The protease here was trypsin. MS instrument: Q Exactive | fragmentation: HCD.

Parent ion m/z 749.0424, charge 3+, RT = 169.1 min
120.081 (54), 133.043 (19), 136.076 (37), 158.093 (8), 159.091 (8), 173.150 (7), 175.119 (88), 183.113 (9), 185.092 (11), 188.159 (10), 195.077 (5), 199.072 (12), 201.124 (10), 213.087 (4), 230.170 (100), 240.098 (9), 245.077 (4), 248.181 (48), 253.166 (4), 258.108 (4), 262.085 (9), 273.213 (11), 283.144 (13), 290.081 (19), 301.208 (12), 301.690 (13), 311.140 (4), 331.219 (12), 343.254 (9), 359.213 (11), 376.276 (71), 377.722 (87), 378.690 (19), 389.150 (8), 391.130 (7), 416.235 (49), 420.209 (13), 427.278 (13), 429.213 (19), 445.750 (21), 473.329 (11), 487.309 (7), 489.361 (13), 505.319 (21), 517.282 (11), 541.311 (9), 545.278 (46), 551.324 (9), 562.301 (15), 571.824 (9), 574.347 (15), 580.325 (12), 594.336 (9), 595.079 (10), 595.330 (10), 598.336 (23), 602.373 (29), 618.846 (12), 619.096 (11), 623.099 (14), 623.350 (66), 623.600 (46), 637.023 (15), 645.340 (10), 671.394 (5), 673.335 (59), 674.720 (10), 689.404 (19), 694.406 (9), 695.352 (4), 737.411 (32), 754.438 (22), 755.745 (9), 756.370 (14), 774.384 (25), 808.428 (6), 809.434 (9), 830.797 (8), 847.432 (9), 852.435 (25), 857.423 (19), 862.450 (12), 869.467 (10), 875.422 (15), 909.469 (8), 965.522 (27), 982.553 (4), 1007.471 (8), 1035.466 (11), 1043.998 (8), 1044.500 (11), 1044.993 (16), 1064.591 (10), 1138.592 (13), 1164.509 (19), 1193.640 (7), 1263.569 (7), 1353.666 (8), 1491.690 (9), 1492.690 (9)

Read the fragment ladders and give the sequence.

The precursor, m/z 749.0424 with charge state 3+, has neutral mass 2244.105 Da.

y-ion ladder, read starting at the C-terminus, from H2O plus a proton (19.018):
y1 175.119: +156.101 = R
y2 331.219: +156.100 = R
y(n) 754.438: +423.219 = a stretch of undetermined residues
y(n) 869.467: +115.029 = D
y(n) 982.553: +113.086 = L/I
From: last y ion; to: whole peptide (MH+); difference: 1262.56 = a stretch of undetermined residues

Here is the b series, read from the N-terminus and starting from a proton (1.007):
b1 301.208: +300.201 = A with the terminal +229.16
b2 416.235: +115.027 = D
b3 545.278: +129.043 = E
b4 673.335: +128.057 = Q
b5 774.384: +101.049 = T
b6 875.422: +101.038 = T
b7 1035.466: +160.044 = C(+57.02)
b8 1164.509: +129.043 = E
b9 1263.569: +99.060 = V
b11 1491.690: +228.121 = possibly D + L/I, or E + V (order not shown)

Result: [TMT6plex]-ADEQTTC[Carbamidomethyl]EVLD{423.219}RR, incomplete where a mass is shown. Read L as L or I.

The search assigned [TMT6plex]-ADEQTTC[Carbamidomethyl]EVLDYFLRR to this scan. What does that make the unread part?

YFL weighs 423.216, for the gap of 423.219.
The peptide's calculated mass is 2244.105 Da.

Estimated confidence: 99%
Peaks accounted for: 120.081 = imm. F, 133.043 = imm. C(cam), 136.076 = imm. Y, 158.093 = y1-NH3, 175.119 = y1, 230.170 = cleaved tag, 240.098 = int. EQ-H2O, 245.077 = int. DE, 258.108 = int. EQ, 262.085 = int. TC[Carbamidomethyl], 273.213 = a1, 283.144 = int. YF-CO, 290.081 = int. C[Carbamidomethyl]E, 301.208 = b1, 311.140 = int. YF, 331.219 = y2, 377.722 = y5^2+, 389.150 = int. C[Carbamidomethyl]EV, 391.130 = int. TC[Carbamidomethyl]E, 416.235 = b2, 427.278 = y3-NH3, 517.282 = a3, 541.311 = y8^2+, 545.278 = b3, 574.347 = y4-NH3, 580.325 = int. YFLR, 645.340 = a4, 673.335 = b4, 737.411 = y5-NH3, 754.438 = y5, 756.370 = b5-H2O, 774.384 = b5, 847.432 = a6, 852.435 = y6-NH3, 857.423 = b6-H2O, 869.467 = y6, 875.422 = b6, 965.522 = y7-NH3, 982.553 = y7, 1007.471 = a7, 1035.466 = b7, 1064.591 = y8-NH3, 1164.509 = b8, 1193.640 = y9-NH3, 1263.569 = b9, 1353.666 = y10-NH3, 1491.690 = b11, 1492.690 = b11 13C